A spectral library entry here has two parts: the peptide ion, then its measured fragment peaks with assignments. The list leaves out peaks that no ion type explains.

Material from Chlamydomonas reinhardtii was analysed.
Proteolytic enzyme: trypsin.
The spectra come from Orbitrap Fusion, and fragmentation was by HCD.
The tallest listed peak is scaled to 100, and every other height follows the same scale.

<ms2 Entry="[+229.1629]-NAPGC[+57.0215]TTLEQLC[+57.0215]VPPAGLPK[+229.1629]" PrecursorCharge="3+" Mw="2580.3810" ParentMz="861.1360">
<peakList>
<ion mz="133.043" intensity="5" ion="imm C(cam)"/>
<ion mz="183.149" intensity="8" ion="int(LP-CO)"/>
<ion mz="211.143" intensity="5" ion="int(LP)"/>
<ion mz="215.138" intensity="4" ion="int(TL)"/>
<ion mz="226.118" intensity="4" ion="int(APG)"/>
<ion mz="230.171" intensity="12" ion="whole tag"/>
<ion mz="243.134" intensity="6" ion="int(LE)"/>
<ion mz="376.277" intensity="13" ion="y1"/>
<ion mz="406.266" intensity="6" ion="y6^2"/>
<ion mz="415.251" intensity="13" ion="b2"/>
<ion mz="436.258" intensity="9" ion="int(PPAGL)"/>
<ion mz="454.793" intensity="67" ion="y7^2"/>
<ion mz="473.330" intensity="71" ion="y2"/>
<ion mz="643.440" intensity="7" ion="y4"/>
<ion mz="714.466" intensity="6" ion="y5"/>
<ion mz="729.363" intensity="8" ion="b5"/>
<ion mz="811.526" intensity="17" ion="y6"/>
<ion mz="908.580" intensity="100" ion="y7"/>
<ion mz="913.446" intensity="8" ion="b7-H2O"/>
<ion mz="931.455" intensity="23" ion="b7"/>
<ion mz="1044.539" intensity="18" ion="b8"/>
<ion mz="1173.585" intensity="23" ion="b9"/>
<ion mz="1301.644" intensity="7" ion="b10"/>
<ion mz="1414.729" intensity="4" ion="b11"/>
<ion mz="1574.765" intensity="5" ion="b12"/>
</peakList>
</ms2>
Confidence: high, 99%

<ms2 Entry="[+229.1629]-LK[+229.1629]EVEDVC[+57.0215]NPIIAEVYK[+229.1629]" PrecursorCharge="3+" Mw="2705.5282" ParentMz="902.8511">
<peakList>
<ion mz="136.074" intensity="3" ion="imm Y"/>
<ion mz="183.149" intensity="6" ion="int(PI-CO)"/>
<ion mz="211.144" intensity="5" ion="int(PI)"/>
<ion mz="230.170" intensity="7" ion="whole tag"/>
<ion mz="324.227" intensity="3" ion="int(PII)"/>
<ion mz="376.275" intensity="14" ion="y1"/>
<ion mz="415.281" intensity="3" ion="b3^2"/>
<ion mz="464.814" intensity="4" ion="b4^2"/>
<ion mz="529.337" intensity="3" ion="b5^2"/>
<ion mz="539.340" intensity="28" ion="y2"/>
<ion mz="581.358" intensity="3" ion="y8^2"/>
<ion mz="586.850" intensity="44" ion="b6^2"/>
<ion mz="636.385" intensity="14" ion="b7^2"/>
<ion mz="638.410" intensity="20" ion="y3"/>
<ion mz="716.400" intensity="31" ion="b8^2"/>
<ion mz="749.439" intensity="3" ion="y4-H2O"/>
<ion mz="764.414" intensity="3" ion="b9-H2O^2"/>
<ion mz="764.911" intensity="7" ion="b9-NH3^2"/>
<ion mz="767.450" intensity="27" ion="y4"/>
<ion mz="773.422" intensity="100" ion="b9^2"/>
<ion mz="821.949" intensity="24" ion="b10^2"/>
<ion mz="838.488" intensity="59" ion="y5"/>
<ion mz="869.974" intensity="10" ion="b11-NH3^2"/>
<ion mz="878.491" intensity="33" ion="b11^2"/>
<ion mz="926.526" intensity="4" ion="b12-NH3^2"/>
<ion mz="935.033" intensity="9" ion="b12^2"/>
<ion mz="951.572" intensity="48" ion="y6"/>
<ion mz="970.544" intensity="4" ion="b13^2"/>
<ion mz="1057.664" intensity="3" ion="b5"/>
<ion mz="1064.659" intensity="7" ion="y7"/>
<ion mz="1161.708" intensity="24" ion="y8"/>
<ion mz="1172.690" intensity="10" ion="b6"/>
<ion mz="1271.768" intensity="9" ion="b7"/>
<ion mz="1431.804" intensity="4" ion="b8"/>
<ion mz="1545.828" intensity="7" ion="b9"/>
</peakList>
</ms2>
Confidence: high, 99%

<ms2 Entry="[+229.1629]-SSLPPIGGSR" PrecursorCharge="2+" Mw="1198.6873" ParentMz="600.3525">
<peakList>
<ion mz="158.092" intensity="12" ion="y1-NH3"/>
<ion mz="175.119" intensity="49" ion="y1"/>
<ion mz="230.171" intensity="100" ion="whole tag"/>
<ion mz="317.203" intensity="14" ion="b1"/>
<ion mz="359.168" intensity="11" ion="y4-NH3"/>
<ion mz="386.221" intensity="9" ion="b2-H2O"/>
<ion mz="404.235" intensity="27" ion="b2"/>
<ion mz="489.324" intensity="26" ion="a3"/>
<ion mz="517.320" intensity="71" ion="b3"/>
<ion mz="586.332" intensity="12" ion="y6"/>
<ion mz="591.351" intensity="33" ion="precursor-H2O^2"/>
<ion mz="666.363" intensity="19" ion="y7-NH3"/>
<ion mz="683.385" intensity="77" ion="y7"/>
<ion mz="796.471" intensity="17" ion="y8"/>
<ion mz="824.515" intensity="18" ion="b6"/>
<ion mz="883.496" intensity="26" ion="y9"/>
</peakList>
</ms2>
Confidence: high, 99%